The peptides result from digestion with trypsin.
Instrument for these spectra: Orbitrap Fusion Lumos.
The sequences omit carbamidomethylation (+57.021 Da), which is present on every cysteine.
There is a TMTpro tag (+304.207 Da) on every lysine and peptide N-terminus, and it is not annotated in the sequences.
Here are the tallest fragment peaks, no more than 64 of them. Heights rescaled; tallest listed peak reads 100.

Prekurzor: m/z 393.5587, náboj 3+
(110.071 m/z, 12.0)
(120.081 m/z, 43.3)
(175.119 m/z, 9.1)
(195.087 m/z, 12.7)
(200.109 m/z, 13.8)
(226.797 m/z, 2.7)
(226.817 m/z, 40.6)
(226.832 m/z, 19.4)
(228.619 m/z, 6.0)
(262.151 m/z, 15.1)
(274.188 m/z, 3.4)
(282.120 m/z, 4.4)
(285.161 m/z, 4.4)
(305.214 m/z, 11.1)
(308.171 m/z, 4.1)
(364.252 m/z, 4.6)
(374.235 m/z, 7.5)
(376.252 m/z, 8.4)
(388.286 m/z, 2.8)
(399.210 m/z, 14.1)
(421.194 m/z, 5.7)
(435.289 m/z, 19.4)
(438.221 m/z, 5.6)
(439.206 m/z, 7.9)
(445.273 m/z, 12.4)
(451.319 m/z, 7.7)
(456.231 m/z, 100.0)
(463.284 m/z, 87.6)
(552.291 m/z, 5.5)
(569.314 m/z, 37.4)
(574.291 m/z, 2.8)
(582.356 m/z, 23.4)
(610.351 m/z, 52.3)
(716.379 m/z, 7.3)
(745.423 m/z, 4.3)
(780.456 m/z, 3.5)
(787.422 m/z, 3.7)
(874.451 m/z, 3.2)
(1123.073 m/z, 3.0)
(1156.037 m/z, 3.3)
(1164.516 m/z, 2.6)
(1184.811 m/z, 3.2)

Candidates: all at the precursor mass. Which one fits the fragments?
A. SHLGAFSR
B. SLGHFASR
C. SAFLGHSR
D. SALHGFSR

Answer: C (SAFLGHSR).

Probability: 99%
Peak identities:
ion	m/z
y1	175.119
y2	262.151
y3	399.210
y3 2+	200.109
y4	456.231
y4 2+	228.619
y5	569.314
y5 2+	285.161
y6	716.379
y7	787.422
b2	463.284
b3	610.351
b5	780.456
y4-H2O	438.221
y4-NH3	439.206
y5-NH3	552.291
b2-H2O	445.273
a1	364.252
a2	435.289
a3	582.356
int(GH)	195.087
int(GHS)	282.120
int(LGH)	308.171
immonium H	110.071
immonium F	120.081
tag ion	305.214